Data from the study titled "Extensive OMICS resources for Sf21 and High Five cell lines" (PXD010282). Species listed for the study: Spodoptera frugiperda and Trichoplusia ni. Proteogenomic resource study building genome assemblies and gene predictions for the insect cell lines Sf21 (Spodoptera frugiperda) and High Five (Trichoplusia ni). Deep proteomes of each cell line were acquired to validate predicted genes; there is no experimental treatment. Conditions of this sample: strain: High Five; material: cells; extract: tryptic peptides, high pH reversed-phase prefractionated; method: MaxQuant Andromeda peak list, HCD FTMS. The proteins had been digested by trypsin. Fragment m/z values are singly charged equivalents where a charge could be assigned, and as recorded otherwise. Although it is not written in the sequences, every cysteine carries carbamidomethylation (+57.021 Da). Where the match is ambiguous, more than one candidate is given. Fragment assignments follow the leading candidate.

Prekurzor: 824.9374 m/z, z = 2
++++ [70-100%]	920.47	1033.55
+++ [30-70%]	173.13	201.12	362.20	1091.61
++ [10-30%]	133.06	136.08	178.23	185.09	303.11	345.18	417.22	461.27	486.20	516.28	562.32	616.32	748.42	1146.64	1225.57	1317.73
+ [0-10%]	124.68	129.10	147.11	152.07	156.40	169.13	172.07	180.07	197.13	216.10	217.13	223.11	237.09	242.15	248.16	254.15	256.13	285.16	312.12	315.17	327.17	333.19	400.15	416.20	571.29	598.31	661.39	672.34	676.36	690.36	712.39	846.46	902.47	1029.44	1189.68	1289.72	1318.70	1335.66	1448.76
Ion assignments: y1 +K 147.11, y2 +T 248.16, y3 +N 362.20, y4 +V 461.27, y5 +T 562.32, y6 +V 661.39, y7 +S 748.42, y9 +GD 920.47, y10 +L 1033.55, y11 +L 1146.64, y14 +MGN 1448.76, b2 +SL 201.12, b6 616.32, y1-H2O 129.10, y3-NH3 345.18, y9-H2O 902.47, b5-NH3 486.20, b6-H2O 598.31, a2 173.13, internal GN 172.07, internal NT 216.10, internal GNL 285.16, internal MGN 303.11, internal TVN 315.17, internal LMGN 416.20
Top candidate: SLMGNLLGDSVTVNTK
Estimated probability: 90%
Chemical formula: C69H121N19O25S
Calculated monoisotopic mass: 1647.8502 Da
Mass error: +6.1 ppm
Matched intensity: 62%
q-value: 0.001
Precursor neutral mass: 1647.860 Da
Residues the ladder does not order: S1-L2, M3-N5, G8-D9